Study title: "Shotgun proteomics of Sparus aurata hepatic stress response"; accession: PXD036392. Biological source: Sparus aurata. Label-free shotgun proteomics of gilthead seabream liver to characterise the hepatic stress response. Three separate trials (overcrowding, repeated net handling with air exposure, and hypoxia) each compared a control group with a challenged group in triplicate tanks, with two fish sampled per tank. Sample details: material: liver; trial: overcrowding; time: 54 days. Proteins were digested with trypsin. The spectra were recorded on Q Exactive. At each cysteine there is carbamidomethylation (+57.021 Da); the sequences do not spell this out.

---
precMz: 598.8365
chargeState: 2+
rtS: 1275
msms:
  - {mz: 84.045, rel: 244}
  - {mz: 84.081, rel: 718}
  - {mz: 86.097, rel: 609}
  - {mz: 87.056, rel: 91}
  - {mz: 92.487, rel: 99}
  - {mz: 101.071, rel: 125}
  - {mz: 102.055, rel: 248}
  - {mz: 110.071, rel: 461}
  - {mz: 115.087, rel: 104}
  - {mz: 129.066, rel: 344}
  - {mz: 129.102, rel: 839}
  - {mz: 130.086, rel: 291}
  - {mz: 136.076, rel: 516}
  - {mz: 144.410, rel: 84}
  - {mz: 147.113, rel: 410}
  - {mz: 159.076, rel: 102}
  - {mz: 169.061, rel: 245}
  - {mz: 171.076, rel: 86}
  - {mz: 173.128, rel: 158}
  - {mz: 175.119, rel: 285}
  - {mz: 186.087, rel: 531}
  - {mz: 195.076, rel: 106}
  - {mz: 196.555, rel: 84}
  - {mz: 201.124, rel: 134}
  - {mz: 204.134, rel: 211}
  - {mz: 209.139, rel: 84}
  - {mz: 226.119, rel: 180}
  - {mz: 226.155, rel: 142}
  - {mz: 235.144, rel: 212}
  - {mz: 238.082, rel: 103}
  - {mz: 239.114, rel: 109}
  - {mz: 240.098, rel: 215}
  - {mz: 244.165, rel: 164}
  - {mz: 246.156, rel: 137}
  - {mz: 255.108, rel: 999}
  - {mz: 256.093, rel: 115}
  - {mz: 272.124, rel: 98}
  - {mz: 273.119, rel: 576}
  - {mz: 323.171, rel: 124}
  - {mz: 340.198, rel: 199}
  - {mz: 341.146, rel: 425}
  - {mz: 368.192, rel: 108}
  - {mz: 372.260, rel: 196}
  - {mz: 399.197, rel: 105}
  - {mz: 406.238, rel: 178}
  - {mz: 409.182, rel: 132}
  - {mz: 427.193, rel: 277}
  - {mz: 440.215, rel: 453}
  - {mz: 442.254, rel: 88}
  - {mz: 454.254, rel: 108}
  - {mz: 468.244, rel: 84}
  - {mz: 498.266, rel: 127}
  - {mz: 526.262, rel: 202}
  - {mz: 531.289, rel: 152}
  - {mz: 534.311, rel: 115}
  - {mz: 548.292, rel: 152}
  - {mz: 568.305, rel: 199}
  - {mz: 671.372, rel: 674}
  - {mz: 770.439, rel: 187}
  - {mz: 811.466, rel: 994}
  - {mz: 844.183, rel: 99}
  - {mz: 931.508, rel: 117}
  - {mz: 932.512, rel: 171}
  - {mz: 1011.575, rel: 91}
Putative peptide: GQSIPNEVKPK (firm)
Mods: none; Theoretical neutral mass: 1195.6561 Da; Precursor mass error: +2.0 ppm; Matched intensity: 56%; Backbone bonds with an ion: 6 of 10; Protein match: Zgc:136493 (LOC115579478, A0A671TRR3); Species: Sparus aurata
Peak annotations: 255.108 (b3-H2O), 811.466 (y7), 129.102 (y1-H2O), 84.081 (imm K-NH3), 86.097 (imm L/I), 273.119 (b3), 186.087 (b2), 440.215 (int. PNEV), 341.146 (int. PNE), 147.113 (y1), 130.086 (y1-NH3), 102.055 (imm E), 169.061 (b2-NH3), 84.045 (imm E-H2O), 568.305 (int. PNEVK), 372.260 (y3), 406.238 (y7^2+), 244.165 (y2), 226.155 (y2-H2O), 101.071 (imm Q), 256.093 (b3-NH3), 368.192 (b4-H2O), 87.056 (imm N), 1011.575 (y9)
Another precursor seems to contribute: STTHVPQELGK (2+, m/z 598.82): 204.134 (y2), 427.193 (b4), 526.262 (b5), 671.372 (y6), 770.439 (y7)